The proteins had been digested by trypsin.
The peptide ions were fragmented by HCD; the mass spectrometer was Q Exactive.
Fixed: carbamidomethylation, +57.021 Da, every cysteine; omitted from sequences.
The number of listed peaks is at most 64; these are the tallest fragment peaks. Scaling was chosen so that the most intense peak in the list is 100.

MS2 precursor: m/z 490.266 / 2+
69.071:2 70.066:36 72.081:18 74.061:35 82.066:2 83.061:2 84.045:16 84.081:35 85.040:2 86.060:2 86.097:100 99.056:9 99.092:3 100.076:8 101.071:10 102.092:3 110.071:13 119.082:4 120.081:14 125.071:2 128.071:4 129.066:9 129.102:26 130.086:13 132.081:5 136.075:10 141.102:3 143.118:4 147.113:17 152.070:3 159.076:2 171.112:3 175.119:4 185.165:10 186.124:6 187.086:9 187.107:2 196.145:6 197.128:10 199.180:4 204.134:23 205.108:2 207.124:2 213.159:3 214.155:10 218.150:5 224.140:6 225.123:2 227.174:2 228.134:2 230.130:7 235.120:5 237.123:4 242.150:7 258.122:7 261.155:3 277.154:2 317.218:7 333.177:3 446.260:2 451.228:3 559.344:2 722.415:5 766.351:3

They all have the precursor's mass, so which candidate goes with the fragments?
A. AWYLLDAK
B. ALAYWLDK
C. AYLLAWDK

Final answer: A, AWYLLDAK. Matched b and y ion counts: 7 for A, 1 for B and 1 for C.

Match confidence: 99%
Fragment assignments:
147.113: y1 +K
218.150: y2 +A
333.177: y3 +D
446.260: y4 +L
559.344: y5 +L
722.415: y6 +Y
258.122: b2 +AW
129.102: y1-H2O
130.086: y1-NH3
230.130: a2
84.081: K-NH3 immonium
86.097: L/I immonium
136.075: Y immonium